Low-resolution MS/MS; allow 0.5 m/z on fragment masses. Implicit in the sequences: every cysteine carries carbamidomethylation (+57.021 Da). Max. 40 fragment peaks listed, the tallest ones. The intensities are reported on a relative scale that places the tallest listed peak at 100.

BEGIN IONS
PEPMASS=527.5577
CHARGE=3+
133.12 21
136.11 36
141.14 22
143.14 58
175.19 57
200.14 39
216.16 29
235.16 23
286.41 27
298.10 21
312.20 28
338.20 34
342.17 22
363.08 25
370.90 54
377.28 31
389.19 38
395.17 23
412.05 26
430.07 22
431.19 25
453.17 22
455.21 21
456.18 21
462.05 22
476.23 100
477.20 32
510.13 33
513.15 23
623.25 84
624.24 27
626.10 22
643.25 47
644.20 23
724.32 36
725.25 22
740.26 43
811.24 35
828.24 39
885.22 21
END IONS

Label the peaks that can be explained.
175.19: y1; 312.20: y5(2+); 342.17: b5(2+); 363.08: y6(2+); 389.19: y3; 395.17: b3; 476.23: y4; 477.20: y4 isotope; 623.25: y5; 624.24: y5 isotope; 724.32: y6; 725.25: y6 isotope; 811.24: y7

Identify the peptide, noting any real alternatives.
CPHCQSSTFSVDR
Confidence: 99%
Next best: none

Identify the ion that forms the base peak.
The peak at m/z 476.23 is the ion y4, which here means the last 4 residues (SVDR), charge 1+.

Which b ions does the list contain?
b3 and b5.

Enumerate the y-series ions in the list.
y1, y3, y4, y5, y6 and y7.

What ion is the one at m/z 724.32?
That's y6 at m/z 724.32, in other words the last 6 residues (TFSVDR), charge 1+.